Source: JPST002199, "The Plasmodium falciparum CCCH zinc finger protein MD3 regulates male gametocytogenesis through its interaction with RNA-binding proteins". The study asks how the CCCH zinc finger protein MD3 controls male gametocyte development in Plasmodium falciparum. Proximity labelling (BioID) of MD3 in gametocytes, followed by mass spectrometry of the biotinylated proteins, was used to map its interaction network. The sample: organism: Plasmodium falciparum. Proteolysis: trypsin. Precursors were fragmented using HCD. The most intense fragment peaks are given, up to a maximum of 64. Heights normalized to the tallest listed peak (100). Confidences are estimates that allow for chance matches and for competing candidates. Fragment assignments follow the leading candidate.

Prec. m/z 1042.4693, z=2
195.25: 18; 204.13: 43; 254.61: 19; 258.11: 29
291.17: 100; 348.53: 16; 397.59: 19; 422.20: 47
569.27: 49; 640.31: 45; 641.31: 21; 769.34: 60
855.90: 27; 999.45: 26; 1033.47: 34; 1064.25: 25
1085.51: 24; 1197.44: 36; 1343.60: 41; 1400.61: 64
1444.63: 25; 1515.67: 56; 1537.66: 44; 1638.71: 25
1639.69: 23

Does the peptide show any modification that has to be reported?
No, none.

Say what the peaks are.
y2	204.13
b3-H2O	258.11
y3	291.17
y4	422.20
y5	569.27
y6	640.31
y15²⁺	769.34
y10	999.45
prec-H2O²⁺	1033.47
y13	1343.60
y14	1400.61
b15	1444.63
b16	1515.67
y15	1537.66
y16	1638.71

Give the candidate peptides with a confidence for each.
SSTVATHGSQENSSAAFMSGK
Reliability: 0.99
Competing matches: -

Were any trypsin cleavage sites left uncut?
The peptide contains none.

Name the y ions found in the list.
y2, y3, y4, y5, y6, y10, y13, y14, y15 and y16.

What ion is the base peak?
The ion y3 gives the peak at m/z 291.17; it corresponds to the last 3 residues (SGK), charge 1+.

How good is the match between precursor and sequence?
The computed m/z is 1042.4711; the error is therefore -1.7 ppm.